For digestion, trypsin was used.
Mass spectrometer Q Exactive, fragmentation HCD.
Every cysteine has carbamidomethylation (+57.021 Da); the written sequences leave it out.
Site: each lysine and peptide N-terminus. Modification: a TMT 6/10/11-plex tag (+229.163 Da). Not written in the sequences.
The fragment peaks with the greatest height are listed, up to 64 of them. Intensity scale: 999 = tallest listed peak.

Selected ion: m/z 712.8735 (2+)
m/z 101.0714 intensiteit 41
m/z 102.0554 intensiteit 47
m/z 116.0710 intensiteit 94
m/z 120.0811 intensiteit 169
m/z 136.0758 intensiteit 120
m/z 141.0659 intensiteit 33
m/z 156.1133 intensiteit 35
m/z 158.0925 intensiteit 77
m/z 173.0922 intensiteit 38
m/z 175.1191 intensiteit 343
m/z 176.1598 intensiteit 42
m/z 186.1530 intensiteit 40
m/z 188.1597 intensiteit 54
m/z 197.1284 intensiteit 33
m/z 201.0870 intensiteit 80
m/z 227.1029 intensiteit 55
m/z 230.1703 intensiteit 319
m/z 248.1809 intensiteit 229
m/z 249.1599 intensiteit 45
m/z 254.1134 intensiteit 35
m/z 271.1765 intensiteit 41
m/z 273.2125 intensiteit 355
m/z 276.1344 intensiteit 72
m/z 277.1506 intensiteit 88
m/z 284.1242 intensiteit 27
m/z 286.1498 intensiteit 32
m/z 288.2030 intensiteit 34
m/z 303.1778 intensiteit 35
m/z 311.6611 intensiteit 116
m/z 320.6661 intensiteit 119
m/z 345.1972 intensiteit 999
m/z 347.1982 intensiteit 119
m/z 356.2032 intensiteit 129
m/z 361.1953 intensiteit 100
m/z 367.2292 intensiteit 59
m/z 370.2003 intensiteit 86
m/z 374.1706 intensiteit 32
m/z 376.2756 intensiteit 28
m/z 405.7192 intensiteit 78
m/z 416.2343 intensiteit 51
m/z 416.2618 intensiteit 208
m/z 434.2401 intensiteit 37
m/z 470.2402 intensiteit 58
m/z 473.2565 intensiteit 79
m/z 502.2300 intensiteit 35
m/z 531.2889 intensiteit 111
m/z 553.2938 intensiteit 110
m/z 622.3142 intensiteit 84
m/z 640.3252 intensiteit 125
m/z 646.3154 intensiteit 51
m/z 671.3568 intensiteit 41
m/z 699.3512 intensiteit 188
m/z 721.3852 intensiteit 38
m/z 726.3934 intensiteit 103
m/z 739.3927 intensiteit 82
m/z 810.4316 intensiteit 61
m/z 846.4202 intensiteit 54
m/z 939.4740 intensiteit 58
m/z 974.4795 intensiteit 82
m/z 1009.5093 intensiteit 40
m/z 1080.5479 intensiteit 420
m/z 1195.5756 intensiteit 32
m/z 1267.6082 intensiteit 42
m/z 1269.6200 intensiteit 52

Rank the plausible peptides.
N(deam)AGPEFQYIR
Certainty: firm
Could also be: none close

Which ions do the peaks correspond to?
ion	m/z
b1	345.1972
y9	1080.5479
y1	175.1191
tag ion	230.1703
b5	699.3512
imm. F	120.0811
imm. Y	136.0758
y5	726.3934
b7	974.4795
b3	473.2565
y1-NH3	158.0925
int. FQ	276.1344
int. PE	227.1029
b6	846.4202
b2	416.2343
imm. E	102.0554
imm. Q	101.0714
a5	671.3568
y2-NH3	271.1765
y8	1009.5093
y3-NH3	434.2401
int. PEFQ	502.2300
y2	288.2030
int. PEF	374.1706
int. GPE	284.1242